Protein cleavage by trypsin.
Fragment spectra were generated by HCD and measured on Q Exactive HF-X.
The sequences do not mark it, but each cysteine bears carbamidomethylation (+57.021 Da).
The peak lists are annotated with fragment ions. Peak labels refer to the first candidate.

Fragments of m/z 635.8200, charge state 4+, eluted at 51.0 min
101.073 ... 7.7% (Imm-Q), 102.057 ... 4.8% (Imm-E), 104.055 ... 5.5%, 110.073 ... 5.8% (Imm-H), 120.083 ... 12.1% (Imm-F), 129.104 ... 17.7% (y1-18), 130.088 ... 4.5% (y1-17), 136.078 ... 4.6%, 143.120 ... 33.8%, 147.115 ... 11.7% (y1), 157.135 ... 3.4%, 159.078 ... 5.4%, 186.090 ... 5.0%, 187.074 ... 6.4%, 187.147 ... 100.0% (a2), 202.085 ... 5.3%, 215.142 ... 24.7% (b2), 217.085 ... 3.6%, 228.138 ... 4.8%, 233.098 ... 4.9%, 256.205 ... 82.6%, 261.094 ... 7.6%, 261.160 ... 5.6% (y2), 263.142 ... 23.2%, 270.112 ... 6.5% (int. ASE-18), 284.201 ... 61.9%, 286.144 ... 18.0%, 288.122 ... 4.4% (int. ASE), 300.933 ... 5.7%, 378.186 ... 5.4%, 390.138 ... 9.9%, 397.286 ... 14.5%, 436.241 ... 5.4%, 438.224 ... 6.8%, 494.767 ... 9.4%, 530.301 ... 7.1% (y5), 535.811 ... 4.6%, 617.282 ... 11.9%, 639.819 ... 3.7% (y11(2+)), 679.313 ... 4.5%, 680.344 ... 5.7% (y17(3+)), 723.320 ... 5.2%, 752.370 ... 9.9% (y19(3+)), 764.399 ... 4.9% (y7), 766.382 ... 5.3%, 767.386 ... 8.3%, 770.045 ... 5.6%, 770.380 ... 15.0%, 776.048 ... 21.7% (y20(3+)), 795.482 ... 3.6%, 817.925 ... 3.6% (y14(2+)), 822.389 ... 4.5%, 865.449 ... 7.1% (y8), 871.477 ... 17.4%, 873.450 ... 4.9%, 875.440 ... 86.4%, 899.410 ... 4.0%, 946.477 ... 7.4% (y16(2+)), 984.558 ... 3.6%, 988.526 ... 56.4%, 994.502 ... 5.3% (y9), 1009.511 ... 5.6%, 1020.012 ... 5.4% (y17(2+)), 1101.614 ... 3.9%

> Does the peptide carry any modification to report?
The answer is no.

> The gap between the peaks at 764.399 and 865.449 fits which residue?
The gap amounts to 101.050; the matching residue is threonine (T) at residue mass 101.048.

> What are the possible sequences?
1) TLASEFEQVKEFHETFSPATNK - 99%

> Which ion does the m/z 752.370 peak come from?
The ion y19(3+) gives the peak at m/z 752.370; it corresponds to the last 19 residues (SEFEQVKEFHETFSPATNK), charge 3+.

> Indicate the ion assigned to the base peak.
You are looking at a2 at m/z 187.147, which corresponds to the first 2 residues (TL), charge 1+, minus CO.